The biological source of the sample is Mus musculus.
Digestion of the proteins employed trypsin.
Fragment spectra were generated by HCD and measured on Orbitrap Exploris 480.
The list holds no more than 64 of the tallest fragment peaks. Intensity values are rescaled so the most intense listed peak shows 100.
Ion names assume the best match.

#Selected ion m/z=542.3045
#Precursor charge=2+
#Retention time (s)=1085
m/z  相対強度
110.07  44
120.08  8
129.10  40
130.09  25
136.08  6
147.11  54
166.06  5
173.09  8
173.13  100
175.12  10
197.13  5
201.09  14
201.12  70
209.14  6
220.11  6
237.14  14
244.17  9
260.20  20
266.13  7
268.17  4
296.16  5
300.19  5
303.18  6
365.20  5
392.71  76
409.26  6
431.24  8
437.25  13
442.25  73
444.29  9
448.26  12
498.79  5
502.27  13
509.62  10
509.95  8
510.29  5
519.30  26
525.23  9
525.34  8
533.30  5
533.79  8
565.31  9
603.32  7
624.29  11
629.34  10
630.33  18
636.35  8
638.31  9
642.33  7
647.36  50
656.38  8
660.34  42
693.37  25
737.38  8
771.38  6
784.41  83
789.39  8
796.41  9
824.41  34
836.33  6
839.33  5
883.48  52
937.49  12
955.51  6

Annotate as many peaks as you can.
imm. H = 110.07 | y1-H2O+ = 129.10 | y1-NH3+ = 130.09 | y1+ = 147.11 | a2+ = 173.13 | b2+ = 201.12 | int. VH-CO = 209.14 | int. VH = 237.14 | y2+ = 260.20 | int. HQ = 266.13 | b3+ = 300.19 | y7++ = 392.71 | a4+ = 409.26 | b4+ = 437.25 | y8++ = 442.25 | y4+ = 448.26 | y9++ = 498.79 | y5-NH3+ = 502.27 | y5+ = 519.30 | precursor-H2O++ = 533.30 | precursor-NH3++ = 533.79 | b5+ = 565.31 | y6-NH3+ = 630.33 | b6+ = 636.35 | y6+ = 647.36 | b7+ = 693.37 | y7+ = 784.41 | a8+ = 796.41 | b8+ = 824.41 | y8+ = 883.48 | b9+ = 937.49

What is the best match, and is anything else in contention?
SIVHQAGMLK
Est. probability: 99%

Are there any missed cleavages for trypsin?
Missed sites: 0.